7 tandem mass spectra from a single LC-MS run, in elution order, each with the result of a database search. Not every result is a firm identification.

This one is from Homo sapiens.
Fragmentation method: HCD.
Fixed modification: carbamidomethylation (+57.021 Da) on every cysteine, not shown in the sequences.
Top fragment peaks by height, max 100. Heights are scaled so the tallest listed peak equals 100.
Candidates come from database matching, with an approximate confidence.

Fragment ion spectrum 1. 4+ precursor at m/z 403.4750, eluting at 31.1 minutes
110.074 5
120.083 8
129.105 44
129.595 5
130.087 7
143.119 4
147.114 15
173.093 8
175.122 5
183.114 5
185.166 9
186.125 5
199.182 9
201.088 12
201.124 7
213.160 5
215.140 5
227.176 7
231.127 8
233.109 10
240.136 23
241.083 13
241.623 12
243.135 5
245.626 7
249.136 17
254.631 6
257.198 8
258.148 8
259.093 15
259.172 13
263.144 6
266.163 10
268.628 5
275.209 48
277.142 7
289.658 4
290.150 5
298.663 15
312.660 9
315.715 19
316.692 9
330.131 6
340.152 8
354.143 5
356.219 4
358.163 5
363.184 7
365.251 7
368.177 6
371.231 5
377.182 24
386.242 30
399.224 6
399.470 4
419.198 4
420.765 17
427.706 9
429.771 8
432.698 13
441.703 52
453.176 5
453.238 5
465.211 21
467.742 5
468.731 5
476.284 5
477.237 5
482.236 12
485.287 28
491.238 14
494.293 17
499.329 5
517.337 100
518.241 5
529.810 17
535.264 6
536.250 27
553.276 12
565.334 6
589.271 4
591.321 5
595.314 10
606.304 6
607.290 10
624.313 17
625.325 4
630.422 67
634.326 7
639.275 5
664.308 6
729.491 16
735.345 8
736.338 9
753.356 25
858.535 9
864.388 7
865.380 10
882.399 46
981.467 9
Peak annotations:
ion	m/z
imm H	110.074
y2-17^2	129.595
y1-17	130.087
y1	147.114
internal-AE-28	173.093
internal-VL-28	185.166
internal-LL-28	199.182
internal-AE	201.088
internal-VL	213.160
internal-LE-28	215.140
internal-LL	227.176
b4-17^2	233.109
internal-EK-18	240.136
internal-EE-18	241.083
b4^2	241.623
internal-LE	243.135
b2-17	249.136
y2-18	257.198
internal-EK	258.148
internal-EE	259.093
y4^2	259.172
b2	266.163
b5-17^2	268.628
y2	275.209
b5^2	277.142
b6^2	312.660
y5^2	315.715
internal-AEE	330.131
internal-EEV-18	340.152
internal-HTD	354.143
internal-LLE	356.219
internal-EEV	358.163
y6^2	365.251
b7-18^2	368.177
internal-LEK	371.231
b7^2	377.182
y3-18	386.242
p-17^4	399.224
y7-18^2	420.765
y7^2	429.771
b8-18^2	432.698
b8^2	441.703
b4-17	465.211
b4	482.236
y8-18^2	485.287
b9^2	491.238
y8^2	494.293
y4-18	499.329
y4	517.337
y9^2	529.810
b5-18	535.264
b5-17	536.250
b5	553.276
y10^2	565.334
b11-18^2	595.314
b6-18	606.304
b6-17	607.290
b6	624.313
y5	630.422
y6	729.491
b7-18	735.345
b7	753.356
y7	858.535
b8-18	864.388
b8-17	865.380
b8	882.399
b9	981.467
Interpretation: KHTDAAEEVLLEKK
Match probability: 99%
Calculated mass: 1609.8675 Da
Taxon: Homo sapiens
Order not fixed by the main ion series: K1-H2, T3-D4, L11-E12

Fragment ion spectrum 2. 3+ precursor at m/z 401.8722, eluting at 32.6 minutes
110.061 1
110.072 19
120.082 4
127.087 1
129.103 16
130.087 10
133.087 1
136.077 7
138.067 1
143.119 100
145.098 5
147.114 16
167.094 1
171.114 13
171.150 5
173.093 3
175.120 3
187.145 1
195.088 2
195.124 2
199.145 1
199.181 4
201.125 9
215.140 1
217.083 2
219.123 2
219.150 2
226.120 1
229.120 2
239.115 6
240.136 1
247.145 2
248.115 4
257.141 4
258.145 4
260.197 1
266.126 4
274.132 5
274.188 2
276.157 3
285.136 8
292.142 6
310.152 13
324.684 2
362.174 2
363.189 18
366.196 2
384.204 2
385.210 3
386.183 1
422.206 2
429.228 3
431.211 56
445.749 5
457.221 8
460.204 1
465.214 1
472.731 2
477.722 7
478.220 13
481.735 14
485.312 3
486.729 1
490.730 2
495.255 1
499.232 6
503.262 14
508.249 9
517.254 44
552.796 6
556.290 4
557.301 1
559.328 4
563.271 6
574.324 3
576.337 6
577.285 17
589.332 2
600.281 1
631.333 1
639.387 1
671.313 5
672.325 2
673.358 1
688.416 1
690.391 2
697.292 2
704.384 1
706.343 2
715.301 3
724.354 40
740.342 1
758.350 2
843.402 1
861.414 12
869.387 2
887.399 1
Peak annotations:
ion	m/z
imm H	110.072
imm F	120.082
y1-18	129.103
y1-17	130.087
a2	143.119
y1	147.114
b2	171.114
y3-18^2	173.093
internal-SE	217.083
internal-FV-28	219.150
internal-TH	239.115
internal-FV	247.145
internal-HF-28	257.141
y2-18	258.145
y2	276.157
internal-HF	285.136
internal-ATH-18	292.142
internal-ATH	310.152
internal-FVD	362.174
y3	363.189
internal-HFV	384.204
internal-THF	386.183
y7-18^2	422.206
y7^2	431.211
internal-ATHF	457.221
y4-18	460.204
y8-18^2	472.731
y4	478.220
y8^2	481.735
internal-HFVD	499.232
y9-18^2	508.249
y9^2	517.254
y5	577.285
y6-18	706.343
y6	724.354
y7-18	843.402
y7	861.414
Interpretation: GIATHFVDSEK
Match probability: 99%
Calculated mass: 1202.5932 Da
Taxon: Homo sapiens
Order not fixed by the main ion series: G1-I2

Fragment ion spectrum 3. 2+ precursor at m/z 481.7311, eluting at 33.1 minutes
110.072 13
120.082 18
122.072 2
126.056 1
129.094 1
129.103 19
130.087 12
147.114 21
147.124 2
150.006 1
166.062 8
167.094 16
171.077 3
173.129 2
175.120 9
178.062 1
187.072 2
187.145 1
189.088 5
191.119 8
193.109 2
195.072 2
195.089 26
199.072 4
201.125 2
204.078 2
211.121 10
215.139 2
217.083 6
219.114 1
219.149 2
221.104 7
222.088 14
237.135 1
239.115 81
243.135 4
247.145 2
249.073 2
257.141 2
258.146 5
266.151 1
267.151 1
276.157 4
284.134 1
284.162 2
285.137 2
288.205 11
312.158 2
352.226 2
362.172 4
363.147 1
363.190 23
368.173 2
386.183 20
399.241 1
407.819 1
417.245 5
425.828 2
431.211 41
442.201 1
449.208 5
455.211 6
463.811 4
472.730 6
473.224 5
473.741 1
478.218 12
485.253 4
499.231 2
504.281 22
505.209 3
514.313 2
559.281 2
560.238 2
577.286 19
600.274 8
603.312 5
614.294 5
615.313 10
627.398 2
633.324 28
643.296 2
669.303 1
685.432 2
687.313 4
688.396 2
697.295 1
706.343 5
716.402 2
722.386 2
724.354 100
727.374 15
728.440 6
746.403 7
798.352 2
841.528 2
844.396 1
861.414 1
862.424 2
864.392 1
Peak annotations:
ion	m/z
imm H	110.072
imm F	120.082
y1-18	129.103
y1-17	130.087
y1	147.114
internal-SE-28	189.088
internal-SE-18	199.072
a2	211.121
internal-SE	217.083
internal-FV-28	219.149
b2-18	221.104
b2	239.115
internal-FV	247.145
internal-HF-28	257.141
y2-18	258.146
y2	276.157
internal-HF	285.137
internal-FVD	362.172
y3	363.190
b3-18	368.173
b3	386.183
y7^2	431.211
internal-FVDS	449.208
p-18^2	472.730
p-17^2	473.224
y4	478.218
b4	485.253
internal-HFVD	499.231
y5-18	559.281
y5	577.286
b5	600.274
b6-18	669.303
b6	687.313
y6-18	706.343
y6	724.354
b7-18	798.352
y7-17	844.396
y7	861.414
Interpretation: THFVDSEK
Match probability: 99%
Calculated mass: 961.4505 Da
Taxon: Homo sapiens
Order not fixed by the main ion series: none

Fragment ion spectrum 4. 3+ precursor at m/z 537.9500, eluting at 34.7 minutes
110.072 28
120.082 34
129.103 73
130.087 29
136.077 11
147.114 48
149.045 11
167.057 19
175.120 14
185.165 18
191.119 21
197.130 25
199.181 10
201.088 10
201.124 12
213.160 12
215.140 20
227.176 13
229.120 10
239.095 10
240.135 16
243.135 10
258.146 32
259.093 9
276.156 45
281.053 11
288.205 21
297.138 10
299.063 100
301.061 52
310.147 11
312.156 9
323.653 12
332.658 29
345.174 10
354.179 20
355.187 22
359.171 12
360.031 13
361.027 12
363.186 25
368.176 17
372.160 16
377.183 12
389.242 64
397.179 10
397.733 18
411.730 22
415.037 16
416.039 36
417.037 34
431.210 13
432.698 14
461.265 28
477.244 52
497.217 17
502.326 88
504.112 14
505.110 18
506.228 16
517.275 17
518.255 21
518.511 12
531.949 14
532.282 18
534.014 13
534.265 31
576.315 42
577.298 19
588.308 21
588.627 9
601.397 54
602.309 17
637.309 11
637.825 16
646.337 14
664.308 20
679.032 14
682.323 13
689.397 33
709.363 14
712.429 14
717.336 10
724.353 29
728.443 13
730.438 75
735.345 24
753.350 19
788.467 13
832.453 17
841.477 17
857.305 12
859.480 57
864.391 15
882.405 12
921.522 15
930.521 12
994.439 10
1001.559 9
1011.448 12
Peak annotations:
ion	m/z
imm H	110.072
y1-18	129.103
y1-17	130.087
y1	147.114
b2-18	240.135
b2	258.146
y2	276.156
b5-18^2	297.138
b6-18^2	332.658
b7-18^2	368.176
b7^2	377.183
y3	389.242
b8-18^2	432.698
b9-18^2	497.217
y4	502.326
b9^2	506.228
p-18^3	531.949
p-17^3	532.282
y5	601.397
b6-18	664.308
b6	682.323
y6-18	712.429
b13-18^2	724.353
y6	730.438
b7-18	735.345
b7	753.350
y7-18	841.477
y7	859.480
b8-18	864.391
b8	882.405
y8	930.521
y9	1001.559
b9	1011.448
Interpretation: [Acetyl]-SKHTDAAEEVLLEK
Match probability: 90%
Calculated mass: 1610.8152 Da
Taxon: Homo sapiens
Order not fixed by the main ion series: S1-K2, H3-D5

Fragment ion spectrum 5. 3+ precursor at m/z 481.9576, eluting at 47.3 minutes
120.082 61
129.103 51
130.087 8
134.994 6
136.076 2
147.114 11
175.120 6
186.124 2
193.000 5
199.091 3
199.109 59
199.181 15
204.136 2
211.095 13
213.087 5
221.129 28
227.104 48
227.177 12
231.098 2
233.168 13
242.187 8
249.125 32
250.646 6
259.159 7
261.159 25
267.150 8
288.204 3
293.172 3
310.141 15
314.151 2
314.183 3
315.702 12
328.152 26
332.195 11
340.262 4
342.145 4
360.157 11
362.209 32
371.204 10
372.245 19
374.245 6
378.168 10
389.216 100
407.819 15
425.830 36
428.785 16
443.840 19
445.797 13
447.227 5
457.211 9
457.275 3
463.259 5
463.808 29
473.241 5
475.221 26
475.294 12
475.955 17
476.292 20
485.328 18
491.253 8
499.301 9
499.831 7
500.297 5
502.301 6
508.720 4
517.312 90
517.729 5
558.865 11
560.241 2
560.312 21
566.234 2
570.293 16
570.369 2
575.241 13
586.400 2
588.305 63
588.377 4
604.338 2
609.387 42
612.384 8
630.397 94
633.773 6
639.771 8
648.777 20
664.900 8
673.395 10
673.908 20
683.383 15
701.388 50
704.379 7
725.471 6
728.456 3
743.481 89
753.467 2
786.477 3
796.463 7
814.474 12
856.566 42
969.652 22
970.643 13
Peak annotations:
ion	m/z
imm F	120.082
y1-18	129.103
y1-17	130.087
y1	147.114
y2-18	186.124
a2	199.109
internal-LI-28	199.181
y2	204.136
internal-ET-18	213.087
internal-TF-28	221.129
b2	227.104
internal-LI	227.177
internal-ET	231.098
internal-IK	242.187
internal-TF	249.125
y6-17^2	250.646
y6^2	259.159
y3	261.159
b3-18	310.141
y4-18	314.183
y7^2	315.702
b3	328.152
y4	332.195
internal-LII	340.262
internal-ETF-18	360.157
internal-TFL	362.209
y8^2	372.245
internal-FLI	374.245
internal-ETF	378.168
y5	389.216
y9^2	428.785
a4	447.227
b4-18	457.211
b4	475.221
internal-TFLI	475.294
p-18^3	475.955
p-18^3+i	476.292
y10^2	485.328
internal-ETFL	491.253
y6	517.312
y11^2	558.865
a5	560.312
b5-18	570.293
b5	588.305
y12^2	609.387
y7	630.397
y13-18^2	664.900
a6	673.395
y13^2	673.908
b6-18	683.383
b6	701.388
y8	743.481
a7	786.477
b7-18	796.463
b7	814.474
y9	856.566
y10	969.652
Interpretation: PETFLIIIKGAGGK
Match probability: 99%
Calculated mass: 1442.8497 Da
Taxon: Homo sapiens
Order not fixed by the main ion series: none

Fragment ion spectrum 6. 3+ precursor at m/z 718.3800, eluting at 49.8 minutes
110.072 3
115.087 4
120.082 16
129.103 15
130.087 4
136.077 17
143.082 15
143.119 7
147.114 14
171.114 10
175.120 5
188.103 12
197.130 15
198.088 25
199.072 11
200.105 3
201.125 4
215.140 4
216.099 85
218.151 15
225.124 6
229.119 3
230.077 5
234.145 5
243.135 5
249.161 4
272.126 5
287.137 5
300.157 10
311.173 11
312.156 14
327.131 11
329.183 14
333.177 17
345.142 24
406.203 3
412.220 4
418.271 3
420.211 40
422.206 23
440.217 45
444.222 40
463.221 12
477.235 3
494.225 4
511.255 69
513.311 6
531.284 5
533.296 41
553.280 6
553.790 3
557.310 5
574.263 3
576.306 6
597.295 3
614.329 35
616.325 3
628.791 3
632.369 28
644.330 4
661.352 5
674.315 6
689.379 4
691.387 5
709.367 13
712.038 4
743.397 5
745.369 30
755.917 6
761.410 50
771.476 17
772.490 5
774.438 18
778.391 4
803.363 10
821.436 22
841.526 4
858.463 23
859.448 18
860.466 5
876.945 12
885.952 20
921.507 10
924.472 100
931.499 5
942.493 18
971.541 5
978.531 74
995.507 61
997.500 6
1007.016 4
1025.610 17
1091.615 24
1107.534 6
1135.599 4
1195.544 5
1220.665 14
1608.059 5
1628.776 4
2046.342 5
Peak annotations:
ion	m/z
imm F	120.082
y1-18	129.103
y1-17	130.087
imm Y	136.077
y1	147.114
y2-17	201.125
y2	218.151
internal-AEA	272.126
internal-VAE	300.157
y3	333.177
y4	420.211
internal-AYEV	463.221
y5	533.296
y6	632.369
y7-18	743.397
y7	761.410
b14-18^2	858.463
y8	924.472
y9	995.507
y10-17	1107.534
Interpretation: [Acetyl]-ERKFKQVAEAYEVLSDAK
Match probability: 80%
Alternative assignments: ERK[Acetyl]FKQVAEAYEVLSDAK [10%]; ERKFK[Acetyl]QVAEAYEVLSDAK [10%]
Taxon: Homo sapiens

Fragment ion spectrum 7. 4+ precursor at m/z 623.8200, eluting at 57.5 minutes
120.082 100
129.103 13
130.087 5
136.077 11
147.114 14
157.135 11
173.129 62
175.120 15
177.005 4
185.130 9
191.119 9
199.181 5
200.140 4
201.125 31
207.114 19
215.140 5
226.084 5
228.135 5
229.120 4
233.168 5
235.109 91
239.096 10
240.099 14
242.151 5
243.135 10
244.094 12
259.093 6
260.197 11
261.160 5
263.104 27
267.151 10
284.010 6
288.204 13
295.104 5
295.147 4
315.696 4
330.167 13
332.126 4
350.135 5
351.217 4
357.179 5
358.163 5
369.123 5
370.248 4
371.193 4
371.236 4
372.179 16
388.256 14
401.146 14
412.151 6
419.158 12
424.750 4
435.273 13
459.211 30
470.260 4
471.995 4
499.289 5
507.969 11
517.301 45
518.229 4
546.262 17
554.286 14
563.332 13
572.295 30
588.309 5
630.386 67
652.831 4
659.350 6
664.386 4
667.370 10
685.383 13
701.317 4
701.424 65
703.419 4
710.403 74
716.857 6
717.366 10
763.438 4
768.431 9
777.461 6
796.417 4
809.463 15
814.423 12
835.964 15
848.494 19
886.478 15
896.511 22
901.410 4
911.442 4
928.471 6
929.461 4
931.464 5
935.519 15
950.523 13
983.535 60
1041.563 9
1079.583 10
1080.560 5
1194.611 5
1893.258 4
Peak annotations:
ion	m/z
imm F	120.082
y1-18	129.103
y1-17	130.087
y1	147.114
internal-AL-28	157.135
a2	173.129
internal-AL	185.130
internal-NL-28	200.140
b2	201.125
internal-SF-28	207.114
internal-EI-28	215.140
internal-EN-18	226.084
internal-NL	228.135
internal-VE	229.120
internal-SF	235.109
internal-LQ	242.151
internal-EI	243.135
internal-EN	244.094
internal-EE	259.093
y2	260.197
y5^2	315.696
b3	330.167
y6^2	351.217
internal-IEN	357.179
internal-VEE	358.163
y3-18	370.248
internal-LEQ	371.193
y3-17	371.236
internal-EEI	372.179
y3	388.256
y7^2	424.750
b4	459.211
internal-IIEN	470.260
y4-18	499.289
y4	517.301
b5-18	554.286
b5	572.295
y5	630.386
y12-18^2	652.831
b6-18	667.370
b6	685.383
y6	701.424
y13-18^2	716.857
b7-18	796.417
b7	814.423
y7	848.494
b8-17	911.442
b8	928.471
y8	935.519
b9	1041.563
y10	1079.583
y11	1194.611
Interpretation: TVEEIIENLQQDGSSFALEQLK at M+1
Match probability: 85%
Alternative assignments: anything else [15%]
Calculated mass: 2490.2490 Da
Taxon: Homo sapiens
Order not fixed by the main ion series: T1-V2, G13-S14